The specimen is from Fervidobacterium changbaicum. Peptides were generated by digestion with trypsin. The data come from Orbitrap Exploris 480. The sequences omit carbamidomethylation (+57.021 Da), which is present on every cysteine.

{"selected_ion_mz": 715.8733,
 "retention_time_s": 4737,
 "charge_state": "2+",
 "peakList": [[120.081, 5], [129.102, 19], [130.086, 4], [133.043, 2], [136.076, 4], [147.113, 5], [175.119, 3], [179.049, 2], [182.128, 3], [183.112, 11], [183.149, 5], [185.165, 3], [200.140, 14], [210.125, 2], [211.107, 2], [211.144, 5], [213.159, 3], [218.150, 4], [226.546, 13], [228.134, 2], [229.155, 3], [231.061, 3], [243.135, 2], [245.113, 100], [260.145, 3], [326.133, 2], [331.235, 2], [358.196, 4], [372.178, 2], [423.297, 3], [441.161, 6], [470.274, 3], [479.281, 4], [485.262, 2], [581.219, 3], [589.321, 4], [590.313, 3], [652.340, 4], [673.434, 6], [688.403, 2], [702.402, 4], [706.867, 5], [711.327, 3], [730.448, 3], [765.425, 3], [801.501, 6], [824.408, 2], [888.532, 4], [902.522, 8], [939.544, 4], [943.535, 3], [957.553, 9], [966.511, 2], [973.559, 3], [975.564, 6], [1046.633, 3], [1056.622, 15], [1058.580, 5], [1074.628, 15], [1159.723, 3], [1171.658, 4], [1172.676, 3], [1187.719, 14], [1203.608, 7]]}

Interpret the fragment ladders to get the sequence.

The precursor appears at m/z 715.8733 with charge 2+; its neutral mass is 1429.732 Da.

y series (read from the C-terminus; start 19.018, water plus a proton):
y1 147.113: +128.095 = K
y2 218.150: +71.037 = A
y3 331.235: +113.085 = L/I
y5 589.321: +258.086 = perhaps E + E
y6 702.402: +113.081 = L/I
y8 902.522: +200.120 = a gap (could be L/I + S, or T + V, in either order)
y9 973.559: +71.037 = A
y11 1203.608: +230.049 = perhaps D + D
From the final y ion to the full peptide (MH+): 227.13 = a gap (could be A + R, or L/I + N, or Q + V, in either order)

These steps get as far as [gap 227.13][gap 230.049]A[gap 200.120]L[gap 258.086]LAK, leaving the gaps open. Read L as L or I.

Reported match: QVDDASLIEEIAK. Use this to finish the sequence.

QV accounts for the 227.13 gap (calc. 227.127).
DD accounts for the 230.049 gap (calc. 230.054).
SL accounts for the 200.120 gap (calc. 200.116).
EE accounts for the 258.086 gap (calc. 258.085).
Its calculated mass is 1429.730 Da, and the precursor gives 1429.732.

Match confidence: 99%
Marked peaks:
129.10	y1-H2O
130.09	y1-NH3
147.11	y1
200.14	a2
210.13	b2-H2O
211.11	b2-NH3
218.15	y2
228.13	b2
326.13	b3-NH3
331.24	y3
441.16	b4-NH3
589.32	y5
702.40	y6
706.87	parent-H2O^2
711.33	b7-H2O
824.41	b8-H2O
902.52	y8
973.56	y9
1203.61	y11